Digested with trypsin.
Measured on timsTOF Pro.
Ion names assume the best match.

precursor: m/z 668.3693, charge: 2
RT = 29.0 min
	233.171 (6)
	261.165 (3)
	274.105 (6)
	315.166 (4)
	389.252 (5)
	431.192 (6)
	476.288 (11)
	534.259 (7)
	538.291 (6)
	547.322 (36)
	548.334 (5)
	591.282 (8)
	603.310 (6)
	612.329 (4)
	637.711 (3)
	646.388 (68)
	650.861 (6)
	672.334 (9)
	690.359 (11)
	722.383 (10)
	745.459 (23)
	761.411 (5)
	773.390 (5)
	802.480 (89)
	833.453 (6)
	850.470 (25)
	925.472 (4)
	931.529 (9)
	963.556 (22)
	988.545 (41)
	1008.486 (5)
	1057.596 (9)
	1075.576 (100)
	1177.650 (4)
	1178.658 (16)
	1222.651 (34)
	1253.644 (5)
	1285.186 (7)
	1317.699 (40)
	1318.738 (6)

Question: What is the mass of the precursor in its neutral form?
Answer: Mass (neutral) 1334.724 Da, computed as (m/z − 1.00728) × 2.

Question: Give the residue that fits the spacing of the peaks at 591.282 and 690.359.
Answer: The residue mass of valine (V) is 99.068, which matches the gap of 99.077.

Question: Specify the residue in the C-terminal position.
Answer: Arginine [R].

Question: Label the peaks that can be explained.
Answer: {"internal-SGE": 274.105, "y3": 389.252, "y4": 476.288, "b5": 534.259, "y11^2": 538.291, "y5": 547.322, "b6": 591.282, "y12-17^2": 603.310, "y6": 646.388, "b7-18": 672.334, "b7": 690.359, "y7": 745.459, "y8": 802.480, "y9": 931.529, "y10": 988.545, "y11": 1075.576, "y12": 1222.651}

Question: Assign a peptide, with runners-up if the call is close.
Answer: LFSGEGVVASTLR
Match probability: 99%

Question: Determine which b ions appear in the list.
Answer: b5, b6 and b7.

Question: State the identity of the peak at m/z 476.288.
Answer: At m/z 476.288: y4, corresponding to the last 4 residues (STLR), charge 1+.

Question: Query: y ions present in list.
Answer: y3, y4, y5, y6, y7, y8, y9, y10, y11 and y12.